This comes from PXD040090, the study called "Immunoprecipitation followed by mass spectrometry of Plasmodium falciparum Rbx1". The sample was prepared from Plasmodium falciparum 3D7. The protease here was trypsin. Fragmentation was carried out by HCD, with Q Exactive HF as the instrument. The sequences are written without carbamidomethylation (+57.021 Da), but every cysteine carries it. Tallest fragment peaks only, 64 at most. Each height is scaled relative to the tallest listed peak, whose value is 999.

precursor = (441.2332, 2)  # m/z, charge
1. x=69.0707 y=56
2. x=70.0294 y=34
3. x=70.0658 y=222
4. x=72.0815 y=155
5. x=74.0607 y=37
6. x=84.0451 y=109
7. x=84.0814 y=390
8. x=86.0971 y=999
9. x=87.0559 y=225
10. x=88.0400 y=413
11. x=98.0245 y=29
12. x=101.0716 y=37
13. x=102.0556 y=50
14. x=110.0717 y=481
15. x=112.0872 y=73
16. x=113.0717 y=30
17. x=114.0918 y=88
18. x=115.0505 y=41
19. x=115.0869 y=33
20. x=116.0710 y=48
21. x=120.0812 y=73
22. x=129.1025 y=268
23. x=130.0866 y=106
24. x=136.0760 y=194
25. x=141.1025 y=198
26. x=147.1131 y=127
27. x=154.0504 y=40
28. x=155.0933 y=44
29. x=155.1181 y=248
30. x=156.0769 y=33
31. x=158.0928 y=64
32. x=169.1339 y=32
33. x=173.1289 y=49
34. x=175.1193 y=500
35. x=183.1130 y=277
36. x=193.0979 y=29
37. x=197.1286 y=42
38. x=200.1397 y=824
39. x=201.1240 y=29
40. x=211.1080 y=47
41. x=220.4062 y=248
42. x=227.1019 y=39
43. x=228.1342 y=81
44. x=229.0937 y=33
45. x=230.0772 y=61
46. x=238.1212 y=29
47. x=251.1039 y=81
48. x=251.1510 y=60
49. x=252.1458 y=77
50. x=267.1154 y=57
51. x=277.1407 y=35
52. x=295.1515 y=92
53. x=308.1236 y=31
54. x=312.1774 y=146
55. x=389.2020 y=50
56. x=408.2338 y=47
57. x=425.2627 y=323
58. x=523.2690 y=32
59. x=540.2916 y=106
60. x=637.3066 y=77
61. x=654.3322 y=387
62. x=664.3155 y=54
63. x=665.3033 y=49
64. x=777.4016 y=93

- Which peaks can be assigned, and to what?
  175.1193 y(1) +R, 312.1774 y(2) +H, 425.2627 y(3) +L, 540.2916 y(4) +D, 654.3322 y(5) +N, 228.1342 b(2) +NI, 158.0928 y(1)-NH3, 295.1515 y(2)-NH3, 408.2338 y(3)-NH3, 637.3066 y(5)-NH3, 211.1080 b(2)-NH3, 87.0559 a(1), 200.1397 a(2), 230.0772 int ND, 251.1510 int LH, 86.0971 immonium L/I, 88.0400 immonium D, 110.0717 immonium H, 112.0872 immonium R-NH3

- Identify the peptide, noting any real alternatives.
  NINDLHR (99%)

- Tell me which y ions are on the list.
  y1, y2, y3, y4 and y5.

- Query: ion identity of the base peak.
  The ion immonium L/I accounts for m/z 86.0971: the immonium ion of leucine or isoleucine.

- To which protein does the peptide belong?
  isoleucine--tRNA ligase (PF3D7_1332900, Q8IDZ9), residues 674 to 680.

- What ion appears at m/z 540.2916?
  m/z 540.2916 = y(4); the last 4 residues (DLHR), charge 1+.